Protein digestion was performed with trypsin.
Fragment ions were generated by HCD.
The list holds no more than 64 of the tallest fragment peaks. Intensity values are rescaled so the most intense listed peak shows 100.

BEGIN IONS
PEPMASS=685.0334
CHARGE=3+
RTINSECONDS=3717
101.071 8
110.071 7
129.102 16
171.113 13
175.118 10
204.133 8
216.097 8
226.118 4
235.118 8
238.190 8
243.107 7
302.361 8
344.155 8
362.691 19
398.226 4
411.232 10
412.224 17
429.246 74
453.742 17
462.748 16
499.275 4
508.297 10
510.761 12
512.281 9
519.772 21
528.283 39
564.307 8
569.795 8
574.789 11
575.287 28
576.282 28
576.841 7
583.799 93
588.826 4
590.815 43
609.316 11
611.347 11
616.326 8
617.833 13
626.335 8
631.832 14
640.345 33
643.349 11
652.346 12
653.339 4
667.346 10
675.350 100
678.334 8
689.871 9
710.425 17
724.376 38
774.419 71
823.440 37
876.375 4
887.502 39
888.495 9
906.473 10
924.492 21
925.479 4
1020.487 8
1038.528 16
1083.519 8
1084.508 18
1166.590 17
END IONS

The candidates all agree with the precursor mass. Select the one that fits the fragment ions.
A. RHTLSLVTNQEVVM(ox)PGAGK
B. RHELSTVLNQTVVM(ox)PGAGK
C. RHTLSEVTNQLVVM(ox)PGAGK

It is C, RHTLSEVTNQLVVM(ox)PGAGK. Number of matched b and y ions: 9 for A, 12 for B and 20 for C.

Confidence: 99%
Annotated peaks:
- y7+, 675.350
- b10++, 583.799
- y5+, 429.246
- y8+, 774.419
- y9+, 887.502
- b6+, 724.376
- b7+, 823.440
- b11++, 640.345
- y6+, 576.282
- b10-NH3++, 575.287
- b9++, 519.772
- b8+, 924.492
- b6++, 362.691
- b10+, 1166.590
- b7++, 412.224
- b8-H2O++, 453.742
- b9+, 1038.528
- y1-H2O+, 129.102
- b8++, 462.748
- b11-NH3++, 631.832
- b9-H2O++, 510.761
- b10-H2O++, 574.789
- y7-CH4SO+, 611.347
- b4+, 508.297
- b8-H2O+, 906.473
- b12++, 689.871
- y6-CH4SO+, 512.281
- internal TN, 216.097
- imm(Q), 101.071
- internal TNQ, 344.155
- y2+, 204.133
- internal NQ, 243.107
- imm(H), 110.071
- b17++, 925.479
- internal PGA, 226.118